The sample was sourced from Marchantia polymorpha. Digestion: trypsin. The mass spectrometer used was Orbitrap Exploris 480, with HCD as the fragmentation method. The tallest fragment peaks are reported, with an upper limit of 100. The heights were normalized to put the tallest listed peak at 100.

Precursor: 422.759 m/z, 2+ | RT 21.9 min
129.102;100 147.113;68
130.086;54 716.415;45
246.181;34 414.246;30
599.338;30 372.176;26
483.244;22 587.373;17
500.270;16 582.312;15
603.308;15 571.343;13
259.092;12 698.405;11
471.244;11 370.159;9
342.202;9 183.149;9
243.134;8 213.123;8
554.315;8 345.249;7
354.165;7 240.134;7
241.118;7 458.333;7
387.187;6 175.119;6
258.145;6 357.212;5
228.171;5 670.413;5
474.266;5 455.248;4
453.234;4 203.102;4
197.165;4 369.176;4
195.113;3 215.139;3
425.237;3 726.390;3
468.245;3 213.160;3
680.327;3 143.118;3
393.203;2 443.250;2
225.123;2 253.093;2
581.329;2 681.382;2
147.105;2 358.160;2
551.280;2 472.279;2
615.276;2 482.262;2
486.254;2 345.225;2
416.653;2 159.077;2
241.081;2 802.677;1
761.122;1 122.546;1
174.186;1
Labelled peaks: 147.113 is y1, 246.181 is y2, 345.249 is y3, 458.333 is y4, 587.373 is y5, 716.415 is y6, 258.145 is b2, 387.187 is b3, 500.270 is b4, 599.338 is b5, 698.405 is b6, 129.102 is y1-H2O, 130.086 is y1-NH3, 228.171 is y2-H2O, 240.134 is b2-H2O, 241.118 is b2-NH3, 369.176 is b3-H2O, 370.159 is b3-NH3, 482.262 is b4-H2O, 483.244 is b4-NH3, 581.329 is b5-H2O, 582.312 is b5-NH3, 681.382 is b6-NH3, 472.279 is a4, 571.343 is a5, 670.413 is a6, 414.246 is parent-NH3^2, 213.160 is internal LV, 215.139 is internal EL-CO, 225.123 is internal EL-H2O, 241.081 is internal EE-H2O, 243.134 is internal EL, 259.092 is internal EE, 342.202 is internal ELV, 354.165 is internal EEL-H2O, 372.176 is internal EEL, 471.244 is internal EELV
Assignment: KEELVVK, 99%
Mods: none | Chemical formula: C38H69N9O12 | Calculated mass: 843.5066 Da | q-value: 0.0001 | Precursor neutral mass: 843.503 Da